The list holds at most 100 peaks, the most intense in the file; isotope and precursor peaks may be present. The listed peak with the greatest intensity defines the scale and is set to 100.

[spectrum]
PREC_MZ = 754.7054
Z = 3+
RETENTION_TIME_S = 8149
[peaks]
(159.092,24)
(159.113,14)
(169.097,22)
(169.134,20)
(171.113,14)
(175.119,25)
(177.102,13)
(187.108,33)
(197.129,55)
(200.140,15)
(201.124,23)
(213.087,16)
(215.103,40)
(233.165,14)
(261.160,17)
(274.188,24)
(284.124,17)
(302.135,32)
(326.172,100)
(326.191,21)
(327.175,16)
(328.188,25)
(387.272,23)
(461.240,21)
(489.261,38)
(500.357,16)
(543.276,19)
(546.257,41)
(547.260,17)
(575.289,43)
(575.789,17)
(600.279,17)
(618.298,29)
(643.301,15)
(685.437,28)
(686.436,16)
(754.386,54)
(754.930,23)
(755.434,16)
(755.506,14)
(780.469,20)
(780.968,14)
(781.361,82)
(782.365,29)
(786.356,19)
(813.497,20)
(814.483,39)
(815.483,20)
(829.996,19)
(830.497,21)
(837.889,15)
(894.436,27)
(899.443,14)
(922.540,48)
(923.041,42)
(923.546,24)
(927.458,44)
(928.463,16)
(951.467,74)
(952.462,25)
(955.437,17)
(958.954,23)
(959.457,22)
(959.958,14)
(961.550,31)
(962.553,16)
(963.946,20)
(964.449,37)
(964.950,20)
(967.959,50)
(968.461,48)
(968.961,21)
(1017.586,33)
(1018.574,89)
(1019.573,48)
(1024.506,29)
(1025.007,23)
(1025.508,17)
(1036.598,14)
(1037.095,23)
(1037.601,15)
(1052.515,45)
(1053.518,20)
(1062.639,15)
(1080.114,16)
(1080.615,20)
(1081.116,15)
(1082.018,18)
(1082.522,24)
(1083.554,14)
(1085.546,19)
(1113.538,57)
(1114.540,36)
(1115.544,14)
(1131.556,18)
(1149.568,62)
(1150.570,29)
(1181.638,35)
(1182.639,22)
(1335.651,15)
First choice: VDIFLSHDWPTGIYEYGNK[+8.0142]
Certainty: 99%
Alternatives: none
Molecular formula: C100[13C]6H148N22[15N]2O31 | Monoisotopic mass: 2261.0884 Da | Share of listed intensity explained: 42% | Bond coverage: 12 of 18 | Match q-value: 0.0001 | Protein: Lariat debranching enzyme (ldbr, Q9VSD7) | Protein positions: 168-186 | Organism: Drosophila melanogaster | Measured neutral mass: 2261.094 Da | Stretches of unproven order: F4-L5, S6-D8, G12-I13, G17-K19
Peak assignments: y6 = 781.361, y8 = 951.467, y10 = 1149.568, b9 = 1113.538, y16(2+) = 967.959, y16(2+) 13C = 968.461, y9 = 1052.515, b8 = 927.458, y10(2+) = 575.289, b2 = 215.103, y4 = 489.261, b9 13C = 1114.540, a2 = 187.108, y10 13C = 1150.570, y6 13C = 782.365, y17(2+) = 1024.506, y5 = 618.298, b3 = 328.188, y8 13C = 952.462, imm. W = 159.092, y18(2+) 13C = 1082.522, y16-H2O(2+) = 958.954, y17(2+) 13C = 1025.007, y16-H2O(2+) 13C = 959.457, y3 = 326.191, y16(2+) 13C2 = 968.961, y9 13C = 1053.518, a9 = 1085.546, y18(2+) = 1082.018, y10-H2O = 1131.556, y10(2+) 13C = 575.789, y17(2+) 13C2 = 1025.508, b8 13C = 928.463, y11 = 1335.651, y14(2+) = 837.889, y16-H2O(2+) 13C2 = 959.958, b9 13C2 = 1115.544

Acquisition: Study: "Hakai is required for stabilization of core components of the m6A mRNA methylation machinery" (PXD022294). The sample was prepared from Drosophila melanogaster. Sample conditions: strain: S2R+; material: cells; silac mix: Hakai knockdown (heavy) vs lacZ control knockdown (light), forward. Protease for the digest: trypsin. MS instrument: Q Exactive Plus | fragmentation: HCD.